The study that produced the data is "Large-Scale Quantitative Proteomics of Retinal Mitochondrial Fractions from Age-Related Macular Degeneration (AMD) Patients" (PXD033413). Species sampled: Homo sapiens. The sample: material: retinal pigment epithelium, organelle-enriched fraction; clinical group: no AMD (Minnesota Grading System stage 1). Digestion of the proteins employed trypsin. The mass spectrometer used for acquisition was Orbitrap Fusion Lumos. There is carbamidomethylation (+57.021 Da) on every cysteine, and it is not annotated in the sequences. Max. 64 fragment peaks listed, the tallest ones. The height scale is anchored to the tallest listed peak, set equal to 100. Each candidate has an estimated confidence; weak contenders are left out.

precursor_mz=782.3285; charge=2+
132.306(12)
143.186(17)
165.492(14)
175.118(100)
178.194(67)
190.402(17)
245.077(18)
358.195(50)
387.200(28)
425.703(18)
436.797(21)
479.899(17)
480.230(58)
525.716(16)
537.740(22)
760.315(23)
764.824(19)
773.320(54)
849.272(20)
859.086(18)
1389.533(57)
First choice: GSSEEDEDARTPDR - 0.90
PTMs: none
Calculated mass: 1562.6445 Da
Precursor mass error: -1.3 ppm
Matched intensity: 54%
Bond coverage: 5 of 13
Residues the ladder does not order: G1-E5, E7-D8, A9-T11, P12-D13
Assigned peaks: 175.118 = y(1)+, 245.077 = ED internal, 387.200 = y(3)+, 480.230 = y(8)++, 537.740 = y(9)++, 773.320 = precursor-H2O++, 849.272 = b(8)+, 1389.533 = b(13)+